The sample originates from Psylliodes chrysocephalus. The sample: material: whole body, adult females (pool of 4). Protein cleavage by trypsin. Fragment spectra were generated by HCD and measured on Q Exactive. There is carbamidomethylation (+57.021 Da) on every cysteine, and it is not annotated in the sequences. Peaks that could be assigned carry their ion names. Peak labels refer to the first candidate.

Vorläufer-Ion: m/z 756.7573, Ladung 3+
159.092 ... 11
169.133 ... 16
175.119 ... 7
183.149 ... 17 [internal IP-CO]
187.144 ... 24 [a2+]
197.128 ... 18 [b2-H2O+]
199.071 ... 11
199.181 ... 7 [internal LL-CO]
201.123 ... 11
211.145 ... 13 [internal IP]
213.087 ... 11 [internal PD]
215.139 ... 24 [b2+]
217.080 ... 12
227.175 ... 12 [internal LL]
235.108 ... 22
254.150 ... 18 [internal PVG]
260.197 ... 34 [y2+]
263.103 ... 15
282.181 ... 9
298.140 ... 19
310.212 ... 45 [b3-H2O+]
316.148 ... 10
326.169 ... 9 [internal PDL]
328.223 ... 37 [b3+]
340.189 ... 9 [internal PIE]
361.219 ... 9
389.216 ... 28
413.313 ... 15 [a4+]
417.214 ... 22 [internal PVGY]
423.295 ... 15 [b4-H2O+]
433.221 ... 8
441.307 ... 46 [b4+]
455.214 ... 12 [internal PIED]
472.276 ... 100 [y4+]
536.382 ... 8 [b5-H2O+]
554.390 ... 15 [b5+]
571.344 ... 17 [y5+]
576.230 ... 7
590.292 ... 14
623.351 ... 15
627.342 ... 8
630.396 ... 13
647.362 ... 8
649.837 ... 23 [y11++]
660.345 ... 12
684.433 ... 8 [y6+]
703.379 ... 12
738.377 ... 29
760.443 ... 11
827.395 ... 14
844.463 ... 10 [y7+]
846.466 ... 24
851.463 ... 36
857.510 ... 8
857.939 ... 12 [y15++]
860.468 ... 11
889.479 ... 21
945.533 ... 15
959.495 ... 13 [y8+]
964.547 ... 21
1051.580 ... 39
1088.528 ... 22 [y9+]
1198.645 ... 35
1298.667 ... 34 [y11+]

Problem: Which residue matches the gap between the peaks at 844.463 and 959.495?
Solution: Taking the difference yields 115.032, in agreement with aspartate (D), residue mass 115.027.

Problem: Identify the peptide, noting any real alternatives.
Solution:
#1 LTLLIPVGYPIEDCLVPDLK (0.99)

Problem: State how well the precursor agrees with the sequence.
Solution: Calculation gives m/z 756.7568, hence an error of +0.6 ppm.

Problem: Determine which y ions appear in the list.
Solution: y2, y4, y5, y6, y7, y8, y9, y11 and y15.

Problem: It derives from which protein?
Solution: Nitroreductase domain-containing protein (PSYICH_LOCUS13101, A0A9P0GEW6), residues 267 to 286.

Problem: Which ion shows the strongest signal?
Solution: m/z: 472.276 | Ion: y4+ | Description: the last 4 residues (PDLK), charge 1+